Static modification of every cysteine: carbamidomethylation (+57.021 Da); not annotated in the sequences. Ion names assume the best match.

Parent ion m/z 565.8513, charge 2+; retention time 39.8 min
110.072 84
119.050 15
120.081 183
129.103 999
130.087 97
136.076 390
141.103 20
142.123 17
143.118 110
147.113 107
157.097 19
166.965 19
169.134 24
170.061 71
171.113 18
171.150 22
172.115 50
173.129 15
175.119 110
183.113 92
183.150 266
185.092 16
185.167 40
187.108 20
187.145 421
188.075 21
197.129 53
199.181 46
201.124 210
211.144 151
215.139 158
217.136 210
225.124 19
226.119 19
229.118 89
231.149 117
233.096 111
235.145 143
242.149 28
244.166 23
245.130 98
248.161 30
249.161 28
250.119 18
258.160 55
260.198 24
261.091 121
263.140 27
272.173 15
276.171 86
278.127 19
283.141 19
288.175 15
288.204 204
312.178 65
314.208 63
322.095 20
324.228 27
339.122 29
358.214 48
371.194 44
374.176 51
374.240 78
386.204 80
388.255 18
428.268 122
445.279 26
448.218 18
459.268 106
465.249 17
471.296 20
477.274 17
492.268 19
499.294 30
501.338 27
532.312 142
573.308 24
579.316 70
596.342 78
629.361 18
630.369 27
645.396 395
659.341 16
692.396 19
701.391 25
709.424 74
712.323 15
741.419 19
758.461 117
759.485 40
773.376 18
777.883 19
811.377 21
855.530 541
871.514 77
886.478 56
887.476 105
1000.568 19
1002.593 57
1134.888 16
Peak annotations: 147.11 y1, 260.20 y2, 374.24 y3, 445.28 y4, 532.31 y5, 645.40 y6, 855.53 y8, 428.27 y8++, 1002.59 y9, 276.17 b2, 871.51 b8, 129.10 y1-H2O, 130.09 y1-NH3, 258.16 b2-H2O, 314.21 ILS internal, 324.23 PIL internal, 358.21 FPI internal, 386.20 LSAN internal, 471.30 FPIL internal, 596.34 PILSAN internal, 120.08 Imm-F
Peptide candidates: {"KFPILSANIK": "99%"}
Formula: C54H91N13O13
Calculated mass: 1129.6859 Da
Explained intensity: 40%
Bond coverage: 8 of 9
Protein: 5'-nucleotidase (NT5E, P21589)
Residues: 136-145
Neutral mass: 1129.688 Da
Residues whose order the peaks leave open: P3-I4

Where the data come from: Biological source: Homo sapiens. For these spectra the fragmentation method was HCD.